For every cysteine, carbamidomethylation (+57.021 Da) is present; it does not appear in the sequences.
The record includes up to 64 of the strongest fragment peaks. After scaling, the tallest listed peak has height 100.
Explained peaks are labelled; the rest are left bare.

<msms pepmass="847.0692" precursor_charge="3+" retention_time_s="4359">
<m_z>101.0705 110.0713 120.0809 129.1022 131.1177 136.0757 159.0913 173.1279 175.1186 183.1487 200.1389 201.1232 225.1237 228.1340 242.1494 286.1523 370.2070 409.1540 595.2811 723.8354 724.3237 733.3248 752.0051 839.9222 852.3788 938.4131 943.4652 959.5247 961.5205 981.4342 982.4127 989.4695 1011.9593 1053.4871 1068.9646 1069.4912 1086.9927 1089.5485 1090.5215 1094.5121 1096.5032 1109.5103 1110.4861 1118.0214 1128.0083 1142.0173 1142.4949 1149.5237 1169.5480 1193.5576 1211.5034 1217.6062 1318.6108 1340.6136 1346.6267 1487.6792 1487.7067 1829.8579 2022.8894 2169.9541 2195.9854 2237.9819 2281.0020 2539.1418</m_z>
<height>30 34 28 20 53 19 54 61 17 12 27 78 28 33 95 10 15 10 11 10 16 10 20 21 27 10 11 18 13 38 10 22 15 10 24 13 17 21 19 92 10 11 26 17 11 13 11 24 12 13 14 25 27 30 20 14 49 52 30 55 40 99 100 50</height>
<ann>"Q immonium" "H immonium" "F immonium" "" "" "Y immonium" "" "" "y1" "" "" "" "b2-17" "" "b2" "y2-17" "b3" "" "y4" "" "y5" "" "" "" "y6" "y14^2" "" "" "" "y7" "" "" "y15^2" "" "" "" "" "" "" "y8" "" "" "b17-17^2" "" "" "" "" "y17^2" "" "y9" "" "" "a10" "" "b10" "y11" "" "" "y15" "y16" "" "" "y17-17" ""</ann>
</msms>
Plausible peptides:
1) LQQFFNHHM(ox)FVLEQEEYQR | 99%
PTMs: oxidation on M9; Calculated mass: 2538.1750 Da; Species: Drosophila melanogaster; Measured neutral mass: 2538.186 Da

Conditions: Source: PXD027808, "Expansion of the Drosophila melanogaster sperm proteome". Material from Drosophila melanogaster was analysed. Protease for the digest: trypsin. Analysis was carried out on Q Exactive.